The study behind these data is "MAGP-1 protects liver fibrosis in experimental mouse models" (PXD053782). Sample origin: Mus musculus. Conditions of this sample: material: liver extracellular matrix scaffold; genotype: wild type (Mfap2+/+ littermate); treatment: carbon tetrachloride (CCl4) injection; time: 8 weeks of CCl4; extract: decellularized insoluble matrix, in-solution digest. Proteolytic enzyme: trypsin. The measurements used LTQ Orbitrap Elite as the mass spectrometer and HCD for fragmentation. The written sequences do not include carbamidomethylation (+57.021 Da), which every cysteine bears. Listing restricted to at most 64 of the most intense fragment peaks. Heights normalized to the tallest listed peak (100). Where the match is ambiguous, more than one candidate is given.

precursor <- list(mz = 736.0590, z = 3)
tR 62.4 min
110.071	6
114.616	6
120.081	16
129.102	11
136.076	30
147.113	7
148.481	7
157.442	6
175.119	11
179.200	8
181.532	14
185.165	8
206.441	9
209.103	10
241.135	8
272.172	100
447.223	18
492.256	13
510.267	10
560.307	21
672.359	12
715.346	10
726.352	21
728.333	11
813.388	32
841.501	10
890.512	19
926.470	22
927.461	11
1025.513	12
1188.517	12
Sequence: AHTSIPLLGYQVISGPQGDPR [90%]
Molecular formula: C98H156N28O30
Theoretical neutral mass: 2205.1542 Da
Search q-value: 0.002
Protein's organism: Mus musculus
Neutral mass: 2205.155 Da
Stretches of unproven order: A1-H2, T3-I5, P6-G9, Y10-V12, G15-D19
Marked peaks: 175.119 [y1]; 272.172 [y2]; 726.352 [y7]; 813.388 [y8]; 926.470 [y9]; 209.103 [b2]; 510.267 [b5]; 890.512 [b9]; 492.256 [b5-H2O]; 110.071 [H immonium]; 136.076 [Y immonium]